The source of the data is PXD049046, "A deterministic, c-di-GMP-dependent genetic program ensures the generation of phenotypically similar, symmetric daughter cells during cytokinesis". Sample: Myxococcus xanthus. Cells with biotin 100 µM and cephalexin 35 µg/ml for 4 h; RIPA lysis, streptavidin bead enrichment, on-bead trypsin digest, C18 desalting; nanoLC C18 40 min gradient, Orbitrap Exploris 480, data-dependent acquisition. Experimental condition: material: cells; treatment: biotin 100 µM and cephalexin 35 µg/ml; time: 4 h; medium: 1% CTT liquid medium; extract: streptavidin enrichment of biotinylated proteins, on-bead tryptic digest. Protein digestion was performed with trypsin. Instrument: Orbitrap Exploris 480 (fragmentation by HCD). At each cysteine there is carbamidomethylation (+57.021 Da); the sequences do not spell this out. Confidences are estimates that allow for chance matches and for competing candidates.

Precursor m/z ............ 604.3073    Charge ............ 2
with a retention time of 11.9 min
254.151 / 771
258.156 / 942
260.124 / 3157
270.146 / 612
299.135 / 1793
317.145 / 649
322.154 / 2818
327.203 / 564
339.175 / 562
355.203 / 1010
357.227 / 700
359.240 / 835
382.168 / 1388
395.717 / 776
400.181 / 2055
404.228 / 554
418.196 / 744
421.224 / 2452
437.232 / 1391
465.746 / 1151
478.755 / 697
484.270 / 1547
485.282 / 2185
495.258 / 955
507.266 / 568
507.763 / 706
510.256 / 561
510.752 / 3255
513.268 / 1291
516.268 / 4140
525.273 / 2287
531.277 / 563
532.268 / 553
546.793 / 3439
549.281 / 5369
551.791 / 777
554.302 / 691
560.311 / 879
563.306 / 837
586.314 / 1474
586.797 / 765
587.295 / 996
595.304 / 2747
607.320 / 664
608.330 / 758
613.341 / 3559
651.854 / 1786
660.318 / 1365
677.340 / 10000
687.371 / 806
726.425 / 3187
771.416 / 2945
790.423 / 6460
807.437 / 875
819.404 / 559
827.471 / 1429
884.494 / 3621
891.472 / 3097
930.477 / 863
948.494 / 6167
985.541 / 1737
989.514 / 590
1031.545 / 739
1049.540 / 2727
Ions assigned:
322.154,y2 +M[Oxidation]R
421.224,y3 +V
549.281,y4 +Q
677.340,y5 +Q
339.175,y5(2+)
790.423,y6 +L
395.717,y6(2+)
891.472,y7 +T
948.494,y8 +G
1049.540,y9 +T
525.273,y9(2+)
260.124,b3 +SAT
317.145,b4 +G
418.196,b5 +T
531.277,b6 +L
258.156,y2-CH4SO
357.227,y3-CH4SO
485.282,y4-CH4SO
613.341,y5-CH4SO
660.318,y5-NH3
726.425,y6-CH4SO
827.471,y7-CH4SO
437.232,y7-H2O(2+)
884.494,y8-CH4SO
930.477,y8-H2O
465.746,y8-H2O(2+)
985.541,y9-CH4SO
516.268,y9-H2O(2+)
551.791,y10-H2O(2+)
299.135,b4-H2O
400.181,b5-H2O
513.268,b6-H2O
595.304,parent-H2O(2+)
Interpretation: SATGTLQQVM[Oxidation]R (firm)
Calculated mass: 1206.6027 Da
Mass error: -2.2 ppm
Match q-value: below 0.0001